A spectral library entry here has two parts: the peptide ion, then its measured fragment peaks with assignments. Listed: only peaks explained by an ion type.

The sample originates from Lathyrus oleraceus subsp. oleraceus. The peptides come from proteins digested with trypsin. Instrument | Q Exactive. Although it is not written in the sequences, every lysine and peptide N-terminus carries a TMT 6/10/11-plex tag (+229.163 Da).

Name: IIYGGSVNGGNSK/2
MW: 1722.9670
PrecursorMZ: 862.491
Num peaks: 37
136.076 2 imm Y
230.170 100 whole tag
315.259 43 a1
343.254 65 b1
376.276 14 y1
428.344 9 a2
456.338 34 b2
463.307 12 y2
560.324 2 y3-NH3
577.351 6 y3
591.406 3 a3
619.400 13 b3
634.370 6 y4
676.421 8 b4
691.394 14 y5
733.444 7 b5
788.410 3 y6-NH3
792.484 5 a6
802.464 3 b6-H2O
805.437 16 y6
820.475 12 b6
853.976 2 precursor-NH3++
891.554 2 a7
904.505 1 y7
919.541 2 b7
991.536 3 y8
1033.589 6 b8
1048.558 2 y9
1087.568 2 y10-H2O
1088.554 3 y10-NH3
1090.605 2 b9
1105.578 13 y10
1251.623 2 y11-NH3
1268.647 12 y11
1364.702 2 y12-NH3
1381.727 6 y12
1723.975 20 precursor
Conf.: secure, 99%

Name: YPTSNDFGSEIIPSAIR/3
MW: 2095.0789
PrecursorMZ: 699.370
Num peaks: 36
120.081 99 imm F
136.076 10 imm Y
145.061 6 int GS
157.098 6 int PS-CO
167.081 13 int PS-H2O
175.119 48 y1
185.092 10 int PS
217.082 7 int SE
230.077 8 int ND
230.170 94 whole tag
238.119 12 int PSA-H2O
256.092 13 int GSE-H2O
256.129 21 int PSA
271.177 9 y2-NH3
274.103 7 int GSE
288.203 7 y2
365.238 22 a1
369.213 13 int IPSA
393.233 77 b1
446.272 11 y4
515.210 7 int PTSND
525.312 7 y5-H2O
526.298 23 y5-NH3
543.325 100 y5
591.335 29 b3
656.409 37 y6
660.355 9 b4-H2O
678.365 19 b4
769.492 40 y7
792.407 17 b5
898.537 10 y8
907.436 96 b6
985.571 8 y9
1042.588 17 y10
1111.522 6 b8
1327.598 7 b10
Conf.: secure, 99%

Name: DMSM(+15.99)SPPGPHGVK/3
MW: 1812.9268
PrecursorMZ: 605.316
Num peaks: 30
110.072 16 imm H
155.081 5 int PG
207.124 15 int PH-CO
230.170 65 whole tag
235.119 11 int PH
252.134 9 int PPG
317.202 8 a1
345.197 27 b1
376.275 48 y1
446.216 5 int PGPHG
448.244 10 a2
475.345 22 y2
476.238 30 b2
486.246 5 int PPGPH
532.365 100 y3
535.273 16 a3
545.254 15 b3-H2O
563.269 46 b3
646.306 38 b4-CH4SO
669.424 55 y4
710.304 10 b4
733.338 53 b5-CH4SO
766.480 21 y5
769.342 7 a5
779.327 12 b5-H2O
797.337 25 b5
823.500 41 y6
920.552 59 y7
984.465 14 b8-CH4SO
1017.607 66 y8
Conf.: secure, 99%